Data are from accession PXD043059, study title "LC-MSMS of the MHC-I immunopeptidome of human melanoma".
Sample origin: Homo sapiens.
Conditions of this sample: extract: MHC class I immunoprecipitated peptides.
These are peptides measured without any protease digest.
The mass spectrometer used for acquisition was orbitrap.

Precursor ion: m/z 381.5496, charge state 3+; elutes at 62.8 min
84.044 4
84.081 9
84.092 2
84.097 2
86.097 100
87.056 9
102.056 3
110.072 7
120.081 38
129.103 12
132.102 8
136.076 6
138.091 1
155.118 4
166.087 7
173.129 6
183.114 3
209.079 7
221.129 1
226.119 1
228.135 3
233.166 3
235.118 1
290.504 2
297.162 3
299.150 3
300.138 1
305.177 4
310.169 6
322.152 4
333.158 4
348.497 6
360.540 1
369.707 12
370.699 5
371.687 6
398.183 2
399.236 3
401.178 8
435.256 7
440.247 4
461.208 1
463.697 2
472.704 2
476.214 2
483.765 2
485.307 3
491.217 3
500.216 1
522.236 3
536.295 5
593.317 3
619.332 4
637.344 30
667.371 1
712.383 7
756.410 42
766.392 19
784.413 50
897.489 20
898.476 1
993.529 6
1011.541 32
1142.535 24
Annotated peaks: 132.10 (y(1)), 399.24 (b(3)), 536.30 (b(4)), 637.34 (b(5)), 784.41 (b(6)), 897.49 (b(7)), 1011.54 (b(8)), 228.14 (y(2)-H2O), 619.33 (b(5)-H2O), 310.17 (b(5)-H2O(2+)), 766.39 (b(6)-H2O), 440.25 (b(7)-H2O(2+)), 993.53 (b(8)-H2O), 84.04 (imm(E-H2O)), 86.10 (imm(L/I)), 87.06 (imm(N)), 102.06 (imm(E)), 110.07 (imm(H)), 120.08 (imm(F))
Proposed peptides:
1. LERHTFLNI - 99%
Monoisotopic mass: 1141.6244 Da
Precursor error: +2.3 ppm
Intensity explained: 60%
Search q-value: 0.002
Protein: Exocyst complex component 2 (EXOC2, Q96KP1)
Protein positions: 721-729
Measured neutral mass: 1141.627 Da
Residues whose order the peaks leave open: L1-R3